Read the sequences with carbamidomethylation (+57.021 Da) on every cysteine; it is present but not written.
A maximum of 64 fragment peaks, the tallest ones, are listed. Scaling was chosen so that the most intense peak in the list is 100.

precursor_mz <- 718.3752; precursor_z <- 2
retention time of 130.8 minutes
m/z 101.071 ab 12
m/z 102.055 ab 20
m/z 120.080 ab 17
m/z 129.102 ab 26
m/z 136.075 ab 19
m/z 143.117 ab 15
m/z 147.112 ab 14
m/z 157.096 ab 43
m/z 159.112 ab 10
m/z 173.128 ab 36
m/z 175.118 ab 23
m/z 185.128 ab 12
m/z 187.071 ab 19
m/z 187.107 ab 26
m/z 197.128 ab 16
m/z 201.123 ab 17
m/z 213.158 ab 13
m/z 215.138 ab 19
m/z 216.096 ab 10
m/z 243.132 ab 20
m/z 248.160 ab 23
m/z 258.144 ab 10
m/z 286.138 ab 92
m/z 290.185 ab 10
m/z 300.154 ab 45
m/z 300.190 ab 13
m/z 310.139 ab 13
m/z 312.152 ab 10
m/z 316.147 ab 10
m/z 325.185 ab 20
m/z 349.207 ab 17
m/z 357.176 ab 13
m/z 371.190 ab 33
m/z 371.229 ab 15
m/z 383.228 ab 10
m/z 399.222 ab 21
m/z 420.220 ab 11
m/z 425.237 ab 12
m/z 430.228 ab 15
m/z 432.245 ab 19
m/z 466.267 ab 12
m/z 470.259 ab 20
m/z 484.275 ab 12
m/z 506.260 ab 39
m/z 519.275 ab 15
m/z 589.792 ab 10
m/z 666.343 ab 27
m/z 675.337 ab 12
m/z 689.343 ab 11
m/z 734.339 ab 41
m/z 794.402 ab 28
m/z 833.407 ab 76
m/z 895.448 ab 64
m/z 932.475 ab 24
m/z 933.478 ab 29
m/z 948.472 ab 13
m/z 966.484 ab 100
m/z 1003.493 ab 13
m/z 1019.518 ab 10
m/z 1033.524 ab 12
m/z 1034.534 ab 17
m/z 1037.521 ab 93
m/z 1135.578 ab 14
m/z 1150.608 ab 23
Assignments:
y9	966.48
y10	1037.52
b3	286.14
y8	895.45
int GEL	300.15
b2	157.10
int GELA	371.19
y7	794.40
y6	666.34
a2	129.10
y2	248.16
y11	1150.61
b4	399.22
Imm-E	102.06
b5	470.26
int EL	243.13
int GE	187.07
int EL-CO	215.14
y4	432.25
y3	349.21
Imm-F	120.08
a4	371.23
y5	519.28
y1	147.11
y9-H2O	948.47
Imm-Q	101.07
int LA	185.13
a3	258.14
y10-H2O	1019.52
Suggested sequence: VGELAATQFST[Dehydrated]TTK
Certainty: likely
Runners-up: VGELAATQFS[Dehydrated]TTTK (long shot); VGELAATQFSTT[Dehydrated]TK (long shot)
Positional isomers that this scan does not fully resolve.
Observed mass: 1434.736 Da

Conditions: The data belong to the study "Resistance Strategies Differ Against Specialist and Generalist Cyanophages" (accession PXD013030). Sample details: organism: Synechococcus; treatment: cyanophage infection. Protein cleavage by trypsin. For these measurements the instrument was Q Exactive and fragmentation was done by HCD.